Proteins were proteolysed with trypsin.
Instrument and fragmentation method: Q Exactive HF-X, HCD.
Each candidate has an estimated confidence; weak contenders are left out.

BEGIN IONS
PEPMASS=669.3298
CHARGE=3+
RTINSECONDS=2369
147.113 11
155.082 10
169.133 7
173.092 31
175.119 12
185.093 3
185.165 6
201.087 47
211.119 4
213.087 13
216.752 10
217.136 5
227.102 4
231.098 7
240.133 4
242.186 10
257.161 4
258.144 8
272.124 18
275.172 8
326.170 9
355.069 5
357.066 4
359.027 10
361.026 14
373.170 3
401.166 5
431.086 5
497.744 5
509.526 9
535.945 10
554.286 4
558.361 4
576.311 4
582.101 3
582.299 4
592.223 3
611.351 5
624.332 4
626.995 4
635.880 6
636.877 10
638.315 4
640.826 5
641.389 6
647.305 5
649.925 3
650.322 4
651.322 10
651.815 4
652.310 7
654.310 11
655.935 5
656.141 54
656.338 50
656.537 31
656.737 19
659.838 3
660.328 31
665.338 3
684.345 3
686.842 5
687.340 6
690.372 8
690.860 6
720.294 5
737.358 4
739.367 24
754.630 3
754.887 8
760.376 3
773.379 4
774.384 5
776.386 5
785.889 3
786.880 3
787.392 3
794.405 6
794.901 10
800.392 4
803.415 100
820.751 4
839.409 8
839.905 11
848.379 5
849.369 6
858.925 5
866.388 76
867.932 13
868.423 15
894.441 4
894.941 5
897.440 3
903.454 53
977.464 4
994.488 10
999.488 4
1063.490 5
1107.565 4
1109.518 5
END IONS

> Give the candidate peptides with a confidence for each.
* AEAEPEVEVEVYRRDSK (99%)

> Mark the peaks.
147.113 (y1) | 576.311 (y9 2+) | 640.826 (y10 2+) | 690.372 (y11 2+) | 754.887 (y12 2+) | 803.415 (y13 2+) | 867.932 (y14 2+) | 903.454 (y15 2+) | 201.087 (b2) | 272.124 (b3) | 401.166 (b4) | 794.405 (y13-H2O 2+) | 794.901 (y13-NH3 2+) | 858.925 (y14-H2O 2+) | 894.441 (y15-H2O 2+) | 894.941 (y15-NH3 2+) | 173.092 (a2) | 373.170 (a4) | 326.170 (int. PEV) | 554.286 (int. PEVEV)

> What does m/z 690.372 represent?
At m/z 690.372: y11 2+, corresponding to the last 11 residues (VEVEVYRRDSK), charge 2+.

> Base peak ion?
The peak at m/z 803.415 is assigned to y13 2+, which represents the last 13 residues (PEVEVEVYRRDSK), charge 2+.